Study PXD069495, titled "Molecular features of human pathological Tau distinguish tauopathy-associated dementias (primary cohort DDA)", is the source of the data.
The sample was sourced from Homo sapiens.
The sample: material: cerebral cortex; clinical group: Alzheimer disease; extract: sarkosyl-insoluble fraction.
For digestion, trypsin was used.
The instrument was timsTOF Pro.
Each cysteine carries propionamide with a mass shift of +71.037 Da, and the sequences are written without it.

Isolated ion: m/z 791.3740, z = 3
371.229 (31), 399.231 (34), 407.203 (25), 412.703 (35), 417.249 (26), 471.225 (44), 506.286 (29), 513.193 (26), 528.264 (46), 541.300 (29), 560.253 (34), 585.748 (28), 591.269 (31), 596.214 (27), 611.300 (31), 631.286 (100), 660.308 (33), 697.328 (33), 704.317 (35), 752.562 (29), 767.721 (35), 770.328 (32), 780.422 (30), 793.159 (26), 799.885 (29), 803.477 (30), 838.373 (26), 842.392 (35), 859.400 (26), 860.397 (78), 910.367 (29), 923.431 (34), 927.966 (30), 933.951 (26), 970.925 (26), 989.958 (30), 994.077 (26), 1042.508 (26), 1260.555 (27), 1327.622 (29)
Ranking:
  GVEIEGPLSTETNWDIAHM(+15.99)ISG [highly likely, 85%]
Molecular formula: C102H158N26O37S | Precursor mass error: -0.0 ppm | Matched intensity: 24% | Species: Homo sapiens
Assignments:
y5: 560.253
y6: 631.286
y8: 859.400
y11: 1260.555
b4: 399.231
b5: 528.264
b13: 1327.622
a4: 371.229